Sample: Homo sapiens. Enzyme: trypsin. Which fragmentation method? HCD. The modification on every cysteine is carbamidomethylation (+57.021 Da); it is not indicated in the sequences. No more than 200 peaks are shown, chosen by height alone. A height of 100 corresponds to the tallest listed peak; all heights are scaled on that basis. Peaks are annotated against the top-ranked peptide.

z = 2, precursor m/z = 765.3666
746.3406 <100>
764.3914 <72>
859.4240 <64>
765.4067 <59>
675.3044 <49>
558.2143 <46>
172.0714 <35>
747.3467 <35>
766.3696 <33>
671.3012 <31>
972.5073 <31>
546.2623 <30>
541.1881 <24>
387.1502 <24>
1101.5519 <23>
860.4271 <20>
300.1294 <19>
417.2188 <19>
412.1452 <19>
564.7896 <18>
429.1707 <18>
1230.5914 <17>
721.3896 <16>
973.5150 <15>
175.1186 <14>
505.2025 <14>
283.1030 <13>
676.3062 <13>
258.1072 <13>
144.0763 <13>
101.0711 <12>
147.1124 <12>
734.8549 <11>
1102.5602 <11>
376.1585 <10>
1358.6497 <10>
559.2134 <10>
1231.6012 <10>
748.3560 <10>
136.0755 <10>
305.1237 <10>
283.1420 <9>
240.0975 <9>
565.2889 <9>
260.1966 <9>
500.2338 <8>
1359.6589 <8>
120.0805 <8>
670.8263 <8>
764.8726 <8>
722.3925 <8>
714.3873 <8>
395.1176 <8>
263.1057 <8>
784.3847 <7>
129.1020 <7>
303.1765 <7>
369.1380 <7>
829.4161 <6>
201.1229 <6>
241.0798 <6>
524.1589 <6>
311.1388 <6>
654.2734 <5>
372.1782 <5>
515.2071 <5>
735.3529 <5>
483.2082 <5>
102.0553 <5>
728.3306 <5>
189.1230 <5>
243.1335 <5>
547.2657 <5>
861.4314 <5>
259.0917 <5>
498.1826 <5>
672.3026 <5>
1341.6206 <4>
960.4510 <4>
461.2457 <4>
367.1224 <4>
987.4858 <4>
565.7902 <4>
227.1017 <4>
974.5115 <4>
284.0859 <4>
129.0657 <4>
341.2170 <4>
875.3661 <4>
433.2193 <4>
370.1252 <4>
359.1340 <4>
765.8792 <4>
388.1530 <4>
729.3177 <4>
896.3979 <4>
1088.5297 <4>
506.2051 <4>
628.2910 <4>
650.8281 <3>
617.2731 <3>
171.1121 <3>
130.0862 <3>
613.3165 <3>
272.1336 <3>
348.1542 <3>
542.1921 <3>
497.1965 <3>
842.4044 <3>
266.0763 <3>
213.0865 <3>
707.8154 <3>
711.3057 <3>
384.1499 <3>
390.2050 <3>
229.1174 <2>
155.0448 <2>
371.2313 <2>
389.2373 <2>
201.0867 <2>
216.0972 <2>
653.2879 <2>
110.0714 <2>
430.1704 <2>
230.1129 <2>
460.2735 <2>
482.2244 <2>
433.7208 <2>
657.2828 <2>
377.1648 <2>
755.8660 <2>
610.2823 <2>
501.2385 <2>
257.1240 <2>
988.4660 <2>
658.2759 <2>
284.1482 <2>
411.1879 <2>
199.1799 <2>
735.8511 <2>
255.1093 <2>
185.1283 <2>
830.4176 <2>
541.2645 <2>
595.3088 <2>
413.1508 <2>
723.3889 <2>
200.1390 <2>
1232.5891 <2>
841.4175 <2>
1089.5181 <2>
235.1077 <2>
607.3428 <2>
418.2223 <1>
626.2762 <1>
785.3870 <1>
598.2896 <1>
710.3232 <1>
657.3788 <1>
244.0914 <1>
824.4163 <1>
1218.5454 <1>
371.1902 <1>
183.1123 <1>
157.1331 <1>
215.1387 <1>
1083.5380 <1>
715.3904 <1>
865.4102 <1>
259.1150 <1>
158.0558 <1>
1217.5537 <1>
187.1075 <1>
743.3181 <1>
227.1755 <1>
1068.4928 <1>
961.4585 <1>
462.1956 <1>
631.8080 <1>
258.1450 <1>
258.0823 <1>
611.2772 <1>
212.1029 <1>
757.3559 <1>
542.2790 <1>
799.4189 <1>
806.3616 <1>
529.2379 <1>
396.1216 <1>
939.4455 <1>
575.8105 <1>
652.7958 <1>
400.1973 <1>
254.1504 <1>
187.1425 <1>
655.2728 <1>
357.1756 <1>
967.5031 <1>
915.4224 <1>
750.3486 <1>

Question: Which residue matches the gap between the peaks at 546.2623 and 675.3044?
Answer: The residue mass of glutamate (E) is 129.0426, which matches the gap of 129.0421.

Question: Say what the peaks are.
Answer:
  101.07 Q immonium
  102.06 E immonium
  144.08 a1
  157.13 internal-LA-28
  172.07 b1
  175.12 y1
  185.13 internal-LA
  199.18 internal-LL-28
  201.09 internal-AE
  215.14 internal-EL-28
  216.10 internal-EN-28
  227.18 internal-LL
  230.11 internal-QE-28
  240.10 internal-QE-18
  241.08 internal-EE-18
  243.13 internal-EL
  244.09 internal-EN
  258.11 internal-QE
  259.09 internal-EE
  272.13 a2
  283.10 b2-17
  300.13 b2
  303.18 y2
  369.14 internal-QEE-18
  372.18 internal-EEL
  387.15 internal-QEE
  388.15 internal-QEE iso1
  400.20 y3-17
  412.15 b3-17
  413.15 b3-17 iso1
  417.22 y3
  418.22 y3 iso1
  429.17 b3
  430.17 b3 iso1
  500.23 internal-QEEL
  501.24 internal-QEEL iso1
  529.24 y4-17
  541.19 b4-17
  542.19 b4-17 iso1
  542.28 y9-18^2+
  546.26 y4
  547.27 y4 iso1
  558.21 b4
  559.21 b4 iso1
  653.29 b5-18
  654.27 b5-17
  655.27 b5-17 iso1
  658.28 y5-17
  670.83 y11-18^2+
  671.30 b5
  672.30 b5 iso1
  675.30 y5
  676.31 y5 iso1
  728.33 y6-18
  729.32 y6-17
  746.34 y6
  747.35 y6 iso1
  748.36 y6 iso2
  784.38 b6
  785.39 b6 iso1
  841.42 y7-18
  842.40 y7-17
  859.42 y7
  860.43 y7 iso1
  861.43 y7 iso2
  972.51 y8
  973.52 y8 iso1
  974.51 y8 iso2
  1083.54 y9-18
  1101.55 y9
  1102.56 y9 iso1
  1230.59 y10
  1231.60 y10 iso1
  1341.62 y11-17
  1358.65 y11
  1359.66 y11 iso1

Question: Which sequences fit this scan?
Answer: (carb)-QQEELLAEENQR, probability 0.99

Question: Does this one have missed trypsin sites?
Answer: None present.

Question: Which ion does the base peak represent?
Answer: m/z 746.3406 is identified as y6, representing the last 6 residues (AEENQR), charge 1+.